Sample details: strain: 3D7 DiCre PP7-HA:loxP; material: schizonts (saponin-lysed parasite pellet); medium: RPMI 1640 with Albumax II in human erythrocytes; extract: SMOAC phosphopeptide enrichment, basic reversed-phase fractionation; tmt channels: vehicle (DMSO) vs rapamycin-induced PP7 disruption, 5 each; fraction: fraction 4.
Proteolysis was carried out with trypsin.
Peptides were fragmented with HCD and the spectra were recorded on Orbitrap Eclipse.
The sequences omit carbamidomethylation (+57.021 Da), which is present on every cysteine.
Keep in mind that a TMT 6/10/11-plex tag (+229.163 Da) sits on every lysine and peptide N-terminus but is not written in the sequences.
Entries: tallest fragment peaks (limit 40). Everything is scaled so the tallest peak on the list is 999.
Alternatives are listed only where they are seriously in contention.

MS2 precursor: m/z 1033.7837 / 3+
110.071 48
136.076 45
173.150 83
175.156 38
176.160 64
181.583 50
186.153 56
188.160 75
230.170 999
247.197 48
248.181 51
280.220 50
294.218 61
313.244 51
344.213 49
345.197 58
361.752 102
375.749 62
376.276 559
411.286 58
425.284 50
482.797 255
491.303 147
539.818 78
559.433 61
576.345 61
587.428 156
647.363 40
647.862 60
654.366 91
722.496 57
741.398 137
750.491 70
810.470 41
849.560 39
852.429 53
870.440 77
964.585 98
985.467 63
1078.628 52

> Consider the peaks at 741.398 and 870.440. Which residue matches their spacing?
Gap of 129.042 observed, consistent with residue mass 129.043 for glutamate (E).

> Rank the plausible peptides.
KYVDNTNEDS(+79.97)NT(+79.97)DDESYDK
ID confidence: 85%
Runners-up: KYVDNT(+79.97)NEDS(+79.97)NTDDESYDK (5%)

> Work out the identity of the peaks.
  136.076 imm(Y)
  230.170 intact tag
  294.218 b1²⁺
  375.749 b2²⁺
  376.276 y1
  425.284 b3²⁺
  482.797 b4²⁺
  491.303 y2
  539.818 b5²⁺
  559.433 a1
  587.428 b1
  647.363 b7²⁺
  647.862 b7²⁺ 13C
  654.366 y3
  722.496 a2
  741.398 y4
  750.491 b2
  849.560 b3
  852.429 y5-H2O
  870.440 y5
  964.585 b4
  985.467 y6
  1078.628 b5

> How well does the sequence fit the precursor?
m/z (calc) = 1033.7823; error = +1.3 ppm.

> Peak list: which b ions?
b1, b2, b3, b4, b5 and b7.